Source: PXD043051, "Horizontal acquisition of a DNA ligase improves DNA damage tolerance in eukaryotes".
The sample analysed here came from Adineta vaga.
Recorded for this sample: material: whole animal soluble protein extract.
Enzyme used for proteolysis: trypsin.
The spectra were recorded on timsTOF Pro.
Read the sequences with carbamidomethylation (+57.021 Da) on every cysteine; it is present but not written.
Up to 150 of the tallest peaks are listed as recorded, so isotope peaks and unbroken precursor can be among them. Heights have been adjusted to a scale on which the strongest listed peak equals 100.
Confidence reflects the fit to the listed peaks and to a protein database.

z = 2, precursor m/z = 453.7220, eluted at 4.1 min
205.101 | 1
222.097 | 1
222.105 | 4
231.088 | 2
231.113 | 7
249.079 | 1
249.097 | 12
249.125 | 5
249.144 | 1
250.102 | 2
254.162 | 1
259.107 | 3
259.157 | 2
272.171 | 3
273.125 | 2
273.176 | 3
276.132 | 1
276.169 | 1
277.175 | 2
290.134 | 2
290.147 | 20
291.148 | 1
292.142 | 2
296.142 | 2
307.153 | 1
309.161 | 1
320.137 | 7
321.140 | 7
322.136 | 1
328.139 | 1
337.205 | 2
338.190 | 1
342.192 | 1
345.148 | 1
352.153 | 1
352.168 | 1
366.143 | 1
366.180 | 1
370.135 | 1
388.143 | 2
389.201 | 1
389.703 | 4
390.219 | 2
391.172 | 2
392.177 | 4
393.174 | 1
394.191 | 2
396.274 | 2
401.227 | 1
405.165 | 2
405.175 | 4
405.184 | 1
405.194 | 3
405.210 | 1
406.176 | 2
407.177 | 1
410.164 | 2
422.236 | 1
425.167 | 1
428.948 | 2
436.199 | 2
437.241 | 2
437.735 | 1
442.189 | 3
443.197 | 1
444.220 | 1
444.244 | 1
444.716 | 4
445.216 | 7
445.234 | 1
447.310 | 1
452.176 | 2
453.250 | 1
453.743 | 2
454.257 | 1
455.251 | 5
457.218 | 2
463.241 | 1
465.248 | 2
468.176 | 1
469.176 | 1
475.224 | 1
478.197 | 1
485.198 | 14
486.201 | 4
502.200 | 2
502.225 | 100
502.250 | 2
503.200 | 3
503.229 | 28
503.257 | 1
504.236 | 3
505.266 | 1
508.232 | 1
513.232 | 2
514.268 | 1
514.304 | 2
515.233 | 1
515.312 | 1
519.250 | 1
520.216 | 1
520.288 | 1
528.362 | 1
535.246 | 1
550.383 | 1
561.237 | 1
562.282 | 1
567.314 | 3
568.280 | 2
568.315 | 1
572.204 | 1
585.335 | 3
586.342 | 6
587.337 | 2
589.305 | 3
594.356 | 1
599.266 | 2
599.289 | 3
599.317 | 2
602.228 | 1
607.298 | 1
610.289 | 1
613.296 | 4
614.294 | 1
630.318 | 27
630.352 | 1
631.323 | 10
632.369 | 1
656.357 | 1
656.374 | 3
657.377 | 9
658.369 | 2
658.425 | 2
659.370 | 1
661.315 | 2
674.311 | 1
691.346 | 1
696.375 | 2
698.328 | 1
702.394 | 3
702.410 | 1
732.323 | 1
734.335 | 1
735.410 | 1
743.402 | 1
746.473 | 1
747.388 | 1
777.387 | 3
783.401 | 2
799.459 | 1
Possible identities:
- EFKPDDR: 99%
Formula: C39H59N11O14
Matched intensity: 49%
Cleavages seen: 6 of 6
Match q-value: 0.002
Precursor neutral mass: 905.429 Da
Order not shown by the fragments: none
Interpreted peaks: a2+ 249.125 | b2-H2O+ 259.107 | int. FK 276.169 | y2+ 290.147 | y2+ isotope 291.148 | y5-NH3++ 307.153 | y3-NH3+ 388.143 | y6++ 389.201 | y3+ 405.175 | b3+ 405.210 | prec-H2O++ 444.716 | y4-NH3+ 485.198 | y4-NH3+ isotope 486.201 | y4+ 502.225 | y4+ isotope 503.229 | y4+ 2nd isotope 504.236 | b5-H2O+ 599.289 | y5-NH3+ 613.296 | y5-NH3+ isotope 614.294 | y5+ 630.318 | y5+ isotope 631.323 | b6+ 732.323 | y6+ 777.387